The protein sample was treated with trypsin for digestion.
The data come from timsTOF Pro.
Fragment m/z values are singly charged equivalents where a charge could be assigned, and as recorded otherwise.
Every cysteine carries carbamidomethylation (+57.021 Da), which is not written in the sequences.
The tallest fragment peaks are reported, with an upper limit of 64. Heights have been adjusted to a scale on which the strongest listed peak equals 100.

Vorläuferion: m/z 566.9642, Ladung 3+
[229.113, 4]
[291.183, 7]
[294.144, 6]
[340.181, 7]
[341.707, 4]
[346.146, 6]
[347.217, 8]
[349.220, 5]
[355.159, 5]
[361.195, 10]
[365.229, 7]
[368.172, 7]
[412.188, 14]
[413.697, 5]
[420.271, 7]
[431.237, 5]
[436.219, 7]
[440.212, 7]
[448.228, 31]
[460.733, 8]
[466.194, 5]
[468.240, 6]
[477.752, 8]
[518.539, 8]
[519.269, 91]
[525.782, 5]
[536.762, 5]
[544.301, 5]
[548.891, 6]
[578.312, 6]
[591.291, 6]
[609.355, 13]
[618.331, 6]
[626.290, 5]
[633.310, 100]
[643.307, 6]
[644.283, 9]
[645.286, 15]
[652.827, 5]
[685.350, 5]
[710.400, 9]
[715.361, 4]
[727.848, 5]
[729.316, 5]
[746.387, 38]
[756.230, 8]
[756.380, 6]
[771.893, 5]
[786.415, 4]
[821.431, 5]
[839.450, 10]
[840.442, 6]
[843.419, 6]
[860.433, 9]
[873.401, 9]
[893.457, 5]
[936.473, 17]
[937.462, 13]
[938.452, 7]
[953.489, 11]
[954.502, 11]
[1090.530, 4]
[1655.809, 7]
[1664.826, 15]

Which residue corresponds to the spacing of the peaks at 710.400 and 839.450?
The match is glutamate (E): gap 129.050, residue mass 129.043.

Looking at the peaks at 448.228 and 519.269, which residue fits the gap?
Between the peaks lies a gap of 71.041, matching alanine (A), for which the residue mass is 71.037.

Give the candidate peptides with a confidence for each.
KVHMITENINASWR
Confidence: 99%
Alternatives: nothing close

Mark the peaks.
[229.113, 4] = ?
[291.183, 7] = ?
[294.144, 6] = ?
[340.181, 7] = ?
[341.707, 4] = ?
[346.146, 6] = ?
[347.217, 8] = b3-H2O
[349.220, 5] = ?
[355.159, 5] = ?
[361.195, 10] = y2
[365.229, 7] = b3
[368.172, 7] = internal-VHM
[412.188, 14] = ?
[413.697, 5] = ?
[420.271, 7] = ?
[431.237, 5] = ?
[436.219, 7] = ?
[440.212, 7] = ?
[448.228, 31] = y3
[460.733, 8] = ?
[466.194, 5] = ?
[468.240, 6] = b8-H2O²⁺
[477.752, 8] = ?
[518.539, 8] = ?
[519.269, 91] = y4
[525.782, 5] = ?
[536.762, 5] = y9-H2O²⁺
[544.301, 5] = ?
[548.891, 6] = ?
[578.312, 6] = ?
[591.291, 6] = ?
[609.355, 13] = b5
[618.331, 6] = ?
[626.290, 5] = ?
[633.310, 100] = y5
[643.307, 6] = ?
[644.283, 9] = ?
[645.286, 15] = ?
[652.827, 5] = ?
[685.350, 5] = ?
[710.400, 9] = b6
[715.361, 4] = ?
[727.848, 5] = y12-NH3²⁺
[729.316, 5] = ?
[746.387, 38] = y6
[756.230, 8] = ?
[756.380, 6] = ?
[771.893, 5] = ?
[786.415, 4] = ?
[821.431, 5] = b7-H2O
[839.450, 10] = b7
[840.442, 6] = ?
[843.419, 6] = y7-NH3
[860.433, 9] = y7
[873.401, 9] = ?
[893.457, 5] = ?
[936.473, 17] = b8-NH3
[937.462, 13] = ?
[938.452, 7] = ?
[953.489, 11] = b8
[954.502, 11] = ?
[1090.530, 4] = y9
[1655.809, 7] = ?
[1664.826, 15] = ?

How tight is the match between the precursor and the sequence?
Calculated m/z 566.9630 implies an error of +2.1 ppm.